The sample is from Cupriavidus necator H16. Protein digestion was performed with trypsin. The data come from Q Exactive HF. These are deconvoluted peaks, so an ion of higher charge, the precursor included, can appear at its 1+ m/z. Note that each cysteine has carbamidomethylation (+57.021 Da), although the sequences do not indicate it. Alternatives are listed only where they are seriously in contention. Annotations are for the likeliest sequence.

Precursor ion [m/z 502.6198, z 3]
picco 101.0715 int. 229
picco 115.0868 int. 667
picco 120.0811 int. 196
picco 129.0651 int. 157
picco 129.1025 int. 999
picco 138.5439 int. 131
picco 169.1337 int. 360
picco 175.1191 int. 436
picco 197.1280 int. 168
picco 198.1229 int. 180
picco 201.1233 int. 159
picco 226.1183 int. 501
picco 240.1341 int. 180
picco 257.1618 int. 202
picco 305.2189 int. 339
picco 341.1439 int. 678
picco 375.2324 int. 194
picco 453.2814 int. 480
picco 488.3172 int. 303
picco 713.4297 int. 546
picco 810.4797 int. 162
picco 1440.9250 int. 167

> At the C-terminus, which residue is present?
That is arginine (R).

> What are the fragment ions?
175.1191 is y1, 375.2324 is y3, 488.3172 is y4, 713.4297 is y6, 257.1618 is b2, 453.2814 is b4, 240.1341 is b2-NH3, 120.0811 is b2-H2O++, 341.1439 is int. PQD, 101.0715 is imm Q

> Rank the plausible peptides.
KQPVPQDPQLSLR
Estimated confidence: 99%

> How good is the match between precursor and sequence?
m/z (calc) = 502.6193; error = +0.9 ppm.

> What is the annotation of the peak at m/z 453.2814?
m/z: 453.2814 | Ion: b4 | Description: the first 4 residues (KQPV), charge 1+